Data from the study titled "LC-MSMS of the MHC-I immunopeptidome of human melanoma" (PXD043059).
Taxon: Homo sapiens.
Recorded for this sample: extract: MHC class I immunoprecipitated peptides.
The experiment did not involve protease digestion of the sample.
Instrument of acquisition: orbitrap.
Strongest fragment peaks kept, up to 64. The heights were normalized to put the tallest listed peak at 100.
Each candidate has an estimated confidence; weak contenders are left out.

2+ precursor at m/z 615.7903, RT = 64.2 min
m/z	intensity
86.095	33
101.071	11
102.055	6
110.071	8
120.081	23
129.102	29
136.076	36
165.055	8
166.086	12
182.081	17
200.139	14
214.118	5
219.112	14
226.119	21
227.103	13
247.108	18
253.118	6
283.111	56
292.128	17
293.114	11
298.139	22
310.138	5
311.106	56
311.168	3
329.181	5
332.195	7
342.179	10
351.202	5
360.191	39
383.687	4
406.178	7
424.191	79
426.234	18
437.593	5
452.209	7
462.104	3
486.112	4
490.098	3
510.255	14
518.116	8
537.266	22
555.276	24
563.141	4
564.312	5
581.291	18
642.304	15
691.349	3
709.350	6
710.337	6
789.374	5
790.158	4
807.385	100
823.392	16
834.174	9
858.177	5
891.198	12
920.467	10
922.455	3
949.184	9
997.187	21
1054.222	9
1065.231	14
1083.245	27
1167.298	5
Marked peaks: 166.086 y1 +F, 253.118 y2 +S, 510.255 y4 +KE, 581.291 y5 +A, 710.337 y6 +E, 807.385 y7 +P, 920.467 y8 +L, 311.106 b2 +M(+15.99)Y, 424.191 b3 +L, 789.374 y7-18, 247.108 b2-64, 360.191 b3-64, 406.178 b3-18, 283.111 a2, 200.139 AK internal, 227.103 PE internal, 298.139 PEA internal, 311.168 EAK-18 internal, 329.181 EAK internal, 426.234 PEAK internal, 555.276 PEAKE internal, 642.304 PEAKES internal, 86.095 immonium L/I, 102.055 immonium E, 120.081 immonium F, 136.076 immonium Y
Putative IDs:
- M(+15.99)YLPEAKESF, 0.99
Modifications: oxidation on M1
Monoisotopic mass: 1229.5638 Da
Explained intensity: 63%
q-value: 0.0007
Protein's organism: Homo sapiens
Order not shown by the fragments: M1-Y2, K7-E8